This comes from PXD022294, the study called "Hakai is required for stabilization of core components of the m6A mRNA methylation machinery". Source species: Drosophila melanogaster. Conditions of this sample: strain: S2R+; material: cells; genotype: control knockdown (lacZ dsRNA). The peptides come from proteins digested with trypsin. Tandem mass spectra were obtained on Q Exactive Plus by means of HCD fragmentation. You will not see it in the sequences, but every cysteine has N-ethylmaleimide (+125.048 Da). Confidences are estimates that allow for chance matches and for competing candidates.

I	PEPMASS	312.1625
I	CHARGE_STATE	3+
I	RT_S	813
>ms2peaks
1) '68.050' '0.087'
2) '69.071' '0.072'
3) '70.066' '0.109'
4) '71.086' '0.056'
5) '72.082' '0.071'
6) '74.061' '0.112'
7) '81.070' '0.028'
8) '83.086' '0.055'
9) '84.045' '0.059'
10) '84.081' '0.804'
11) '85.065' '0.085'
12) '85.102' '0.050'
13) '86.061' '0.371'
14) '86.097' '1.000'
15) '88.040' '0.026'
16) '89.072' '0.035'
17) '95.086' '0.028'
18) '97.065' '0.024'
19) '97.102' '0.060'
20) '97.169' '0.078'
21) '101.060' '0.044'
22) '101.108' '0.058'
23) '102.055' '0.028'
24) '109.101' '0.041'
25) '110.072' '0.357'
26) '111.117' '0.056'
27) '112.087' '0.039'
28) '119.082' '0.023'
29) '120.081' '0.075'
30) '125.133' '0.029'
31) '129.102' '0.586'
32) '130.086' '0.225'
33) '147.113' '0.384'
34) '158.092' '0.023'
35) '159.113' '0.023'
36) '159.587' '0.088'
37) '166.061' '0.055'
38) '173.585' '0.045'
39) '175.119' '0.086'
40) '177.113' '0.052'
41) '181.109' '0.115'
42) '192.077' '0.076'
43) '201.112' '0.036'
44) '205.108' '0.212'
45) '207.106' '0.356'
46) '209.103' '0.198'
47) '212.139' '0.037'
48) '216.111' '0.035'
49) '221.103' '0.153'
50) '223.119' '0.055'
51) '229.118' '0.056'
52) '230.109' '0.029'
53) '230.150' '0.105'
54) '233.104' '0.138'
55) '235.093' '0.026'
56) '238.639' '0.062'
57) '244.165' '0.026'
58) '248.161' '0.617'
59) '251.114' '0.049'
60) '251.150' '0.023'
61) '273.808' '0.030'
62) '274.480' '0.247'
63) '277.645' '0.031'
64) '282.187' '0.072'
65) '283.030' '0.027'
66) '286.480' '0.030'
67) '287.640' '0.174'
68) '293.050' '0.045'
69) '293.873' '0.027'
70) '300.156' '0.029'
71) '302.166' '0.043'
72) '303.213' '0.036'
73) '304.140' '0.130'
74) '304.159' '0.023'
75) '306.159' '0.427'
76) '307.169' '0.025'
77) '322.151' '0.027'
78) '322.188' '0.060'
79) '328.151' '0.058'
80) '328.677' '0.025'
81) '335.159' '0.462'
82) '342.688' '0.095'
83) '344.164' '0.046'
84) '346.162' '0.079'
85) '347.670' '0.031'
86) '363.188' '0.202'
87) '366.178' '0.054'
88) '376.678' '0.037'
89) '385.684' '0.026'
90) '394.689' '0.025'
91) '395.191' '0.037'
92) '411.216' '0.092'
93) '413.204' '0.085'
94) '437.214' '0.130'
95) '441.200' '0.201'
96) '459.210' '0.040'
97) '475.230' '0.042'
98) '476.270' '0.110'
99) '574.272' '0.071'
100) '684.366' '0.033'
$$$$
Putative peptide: [+42.0106]-AHAHIDTK, 80%
Precursor neutral mass: 933.466 Da
Peak annotations: y1++ (74.061) | immonium K-NH3 (84.081) | a1 (86.061) | immonium L/I (86.097) | immonium D (88.040) | immonium K (101.108) | immonium H (110.072) | y1-H2O (129.102) | y1-NH3 (130.086) | y1 (147.113) | y3-NH3++ (173.585) | HA-CO internal (181.109) | HA internal (209.103) | b4-H2O++ (221.103) | a2 (223.119) | ID internal (229.118) | b4++ (230.109) | y2-H2O (230.150) | b2-H2O (233.104) | y4++ (238.639) | y2 (248.161) | b2 (251.114) | HI internal (251.150) | y7+++ (274.480) | b5-H2O++ (277.645) | b3-H2O (304.140) | prec-H2O+++ (306.159) | y5++ (307.169) | b3 (322.151) | AHI internal (322.188) | b6-H2O++ (335.159) | y6++ (342.688) | b6++ (344.164) | y3-NH3 (346.162) | y3 (363.188) | HID internal (366.178) | b7-H2O++ (385.684) | b7++ (394.689) | y7++ (411.216) | AHID internal (437.214) | b4-H2O (441.200) | b4 (459.210) | y4 (476.270) | y6 (684.366)